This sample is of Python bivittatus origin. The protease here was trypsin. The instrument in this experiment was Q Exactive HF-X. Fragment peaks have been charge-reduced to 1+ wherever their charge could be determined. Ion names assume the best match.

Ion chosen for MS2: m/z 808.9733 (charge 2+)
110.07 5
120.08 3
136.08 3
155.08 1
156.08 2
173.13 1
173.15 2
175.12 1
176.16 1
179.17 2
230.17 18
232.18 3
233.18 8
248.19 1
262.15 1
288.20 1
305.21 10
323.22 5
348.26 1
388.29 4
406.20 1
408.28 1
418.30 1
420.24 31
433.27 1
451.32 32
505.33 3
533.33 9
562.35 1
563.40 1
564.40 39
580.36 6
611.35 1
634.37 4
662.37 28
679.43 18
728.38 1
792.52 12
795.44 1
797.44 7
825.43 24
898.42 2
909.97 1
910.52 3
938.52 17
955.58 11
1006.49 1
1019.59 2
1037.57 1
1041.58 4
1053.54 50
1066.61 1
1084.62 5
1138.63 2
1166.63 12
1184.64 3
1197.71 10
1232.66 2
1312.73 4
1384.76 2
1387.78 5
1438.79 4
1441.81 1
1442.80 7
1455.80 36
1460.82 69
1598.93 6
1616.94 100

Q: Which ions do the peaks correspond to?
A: 136.08 immonium Y, 305.21 cleaved tag, 406.20 LEY internal, 420.24 b1+, 451.32 y1+, 505.33 a2+, 533.33 b2+, 564.40 y2+, 634.37 a3+, 662.37 b3+, 679.43 y3+, 792.52 y4+, 797.44 a4+, 825.43 b4+, 910.52 a5+, 938.52 b5+, 955.58 y5+, 1053.54 b6+, 1066.61 y6-H2O+, 1084.62 y6+, 1138.63 a7+, 1166.63 b7+, 1197.71 y7+, 1616.94 parent+

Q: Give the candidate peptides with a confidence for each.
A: {"[TMTpro]-DLEYLDLK[TMTpro]": 0.99}

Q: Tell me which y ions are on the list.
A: y1, y2, y3, y4, y5, y6 and y7.

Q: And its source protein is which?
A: Pleckstrin homology domain-containing family A member 7 isoform X1 (PLEKHA7, A0A9F5N3U3), residues 424 to 431.

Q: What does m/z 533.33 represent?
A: m/z 533.33, ion b2+, the first 2 residues (DL), charge 1+.

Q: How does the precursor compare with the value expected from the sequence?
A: From the calculated m/z, 808.9732, an error of +0.1 ppm follows.